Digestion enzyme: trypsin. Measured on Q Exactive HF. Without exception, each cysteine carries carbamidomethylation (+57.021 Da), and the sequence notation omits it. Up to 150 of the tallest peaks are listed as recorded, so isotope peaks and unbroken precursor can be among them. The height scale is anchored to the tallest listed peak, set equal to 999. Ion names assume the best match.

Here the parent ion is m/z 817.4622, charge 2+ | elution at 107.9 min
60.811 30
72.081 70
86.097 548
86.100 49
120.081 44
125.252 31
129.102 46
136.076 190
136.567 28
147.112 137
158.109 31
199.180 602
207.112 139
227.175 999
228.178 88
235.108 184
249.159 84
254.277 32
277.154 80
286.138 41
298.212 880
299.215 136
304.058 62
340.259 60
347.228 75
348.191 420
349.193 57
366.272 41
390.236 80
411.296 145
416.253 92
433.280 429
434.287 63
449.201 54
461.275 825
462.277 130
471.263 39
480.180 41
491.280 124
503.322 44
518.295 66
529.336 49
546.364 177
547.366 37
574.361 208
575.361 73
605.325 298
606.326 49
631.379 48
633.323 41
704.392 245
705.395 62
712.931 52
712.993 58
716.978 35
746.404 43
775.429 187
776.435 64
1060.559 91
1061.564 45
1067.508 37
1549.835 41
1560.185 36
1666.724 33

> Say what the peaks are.
147.112: y1
347.228: y3
491.280: y5
605.325: y6
704.392: y7
775.429: y8
1060.559: y11
227.175: b2
298.212: b3
461.275: b4
574.361: b5
631.379: b6
746.404: b7
129.102: y1-H2O
416.253: y4-H2O
199.180: a2
433.280: a4
546.364: a5
207.112: internal-AY-CO
235.108: internal-AY
249.159: internal-YL-CO
277.154: internal-YL
286.138: internal-LGD
348.191: internal-LAY
449.201: internal-YLGD
72.081: V immonium
86.097: L/I immonium
136.076: Y immonium
228.178: b2 iso1
299.215: b3 iso1
349.193: internal-LAY iso1
434.287: a4 iso1
462.277: b4 iso1
547.366: a5 iso1
575.361: b5 iso1
606.326: y6 iso1
705.395: y7 iso1
776.435: y8 iso1
1061.564: y11 iso1

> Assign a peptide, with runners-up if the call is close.
1. LLAYLGDLAVNGSSIK	99%

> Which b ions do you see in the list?
b2, b3, b4, b5, b6 and b7.

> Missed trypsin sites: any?
Zero.

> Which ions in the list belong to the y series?
y1, y3, y5, y6, y7, y8 and y11.